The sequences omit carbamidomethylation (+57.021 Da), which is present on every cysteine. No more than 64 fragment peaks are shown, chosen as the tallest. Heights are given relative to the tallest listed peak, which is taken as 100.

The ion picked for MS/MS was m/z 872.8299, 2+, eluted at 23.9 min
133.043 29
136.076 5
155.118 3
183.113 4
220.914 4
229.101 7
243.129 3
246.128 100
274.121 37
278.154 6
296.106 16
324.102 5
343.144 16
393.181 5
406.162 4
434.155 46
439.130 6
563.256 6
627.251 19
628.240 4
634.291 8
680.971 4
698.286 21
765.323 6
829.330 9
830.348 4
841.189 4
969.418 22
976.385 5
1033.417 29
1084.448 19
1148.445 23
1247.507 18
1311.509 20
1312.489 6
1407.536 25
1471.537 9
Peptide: CLCYDGFMASM[Oxidation]DMK (prob. 99%)
Chemical formula: C71H109N17O24S5 | Calculated monoisotopic mass: 1743.6435 Da | Precursor error: +1.0 ppm | Bond coverage: 9 of 13 | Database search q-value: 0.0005 | Organism: Homo sapiens
Peak identities:
133.043 29 a1
136.076 5 imm. Y
155.118 3 ?
183.113 4 ?
220.914 4 ?
229.101 7 ?
243.129 3 ?
246.128 100 a2
274.121 37 b2
278.154 6 y2
296.106 16 CY-28 internal
324.102 5 CY internal
343.144 16 ?
393.181 5 y3
406.162 4 a3
434.155 46 b3
439.130 6 CYD internal
563.256 6 ?
627.251 19 y5
628.240 4 ?
634.291 8 y6-64
680.971 4 ?
698.286 21 y6
765.323 6 y7-64
829.330 9 y7
830.348 4 ?
841.189 4 ?
969.418 22 y9-64
976.385 5 ?
1033.417 29 y9
1084.448 19 y10-64
1148.445 23 y10
1247.507 18 y11-64
1311.509 20 y11
1312.489 6 ?
1407.536 25 y12-64
1471.537 9 y12

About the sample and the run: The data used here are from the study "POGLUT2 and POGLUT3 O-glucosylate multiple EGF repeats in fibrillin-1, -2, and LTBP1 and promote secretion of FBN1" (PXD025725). The sample analysed here came from Homo sapiens. Sample conditions: strain: HEK293T; material: recombinant protein purified from conditioned medium; genotype: wild type; protein: FBN2 N-terminal fragment. The peptides result from digestion with trypsin. Spectra were acquired by HCD fragmentation; the instrument was Q Exactive.